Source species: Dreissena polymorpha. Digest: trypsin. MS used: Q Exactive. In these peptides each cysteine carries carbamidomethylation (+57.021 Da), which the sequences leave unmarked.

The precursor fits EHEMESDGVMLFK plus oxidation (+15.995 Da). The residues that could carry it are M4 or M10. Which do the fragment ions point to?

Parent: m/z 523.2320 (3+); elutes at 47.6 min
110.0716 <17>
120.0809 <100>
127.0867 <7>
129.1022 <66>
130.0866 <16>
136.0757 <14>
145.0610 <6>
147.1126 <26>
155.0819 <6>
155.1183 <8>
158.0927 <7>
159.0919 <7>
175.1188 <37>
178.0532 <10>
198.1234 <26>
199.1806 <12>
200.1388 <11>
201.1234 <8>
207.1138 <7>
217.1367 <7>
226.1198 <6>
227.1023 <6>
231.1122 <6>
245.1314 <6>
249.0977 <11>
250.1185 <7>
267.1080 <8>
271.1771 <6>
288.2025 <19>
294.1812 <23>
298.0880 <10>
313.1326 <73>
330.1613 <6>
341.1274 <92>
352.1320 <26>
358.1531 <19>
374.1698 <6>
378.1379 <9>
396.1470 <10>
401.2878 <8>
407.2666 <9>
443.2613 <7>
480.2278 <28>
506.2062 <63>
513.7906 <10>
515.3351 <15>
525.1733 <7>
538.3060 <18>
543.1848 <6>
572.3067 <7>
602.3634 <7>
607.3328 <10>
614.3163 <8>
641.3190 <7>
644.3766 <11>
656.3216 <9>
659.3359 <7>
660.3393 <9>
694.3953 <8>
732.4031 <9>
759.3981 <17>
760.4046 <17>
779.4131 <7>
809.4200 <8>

The modified residue is M4: EHEM(ox)ESDGVMLFK. The site that agrees with y4 at 538.3060, y6 at 694.3953 and y7 at 809.4200 is M4 and not M10.

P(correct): 99%
Peak annotations:
  120.0809 imm F
  129.1022 y1-18
  147.1126 y1
  294.1812 y2
  538.3060 y4
  110.0716 imm H
  130.0866 y1-17
  249.0977 b2-18
  396.1470 b3
  378.1379 b3-18
  407.2666 y3
  809.4200 y7
  267.1080 b2
  694.3953 y6
  525.1733 b4-18
  543.1848 b4
Likely interfering peptide: SGAKVESFDENLIR [z=3] - b2 145.0610, y1 175.1188, y2 288.2025, y3 401.2878, b5 443.2613, b6 572.3067, y5 644.3766, b7 659.3359, y6 759.3981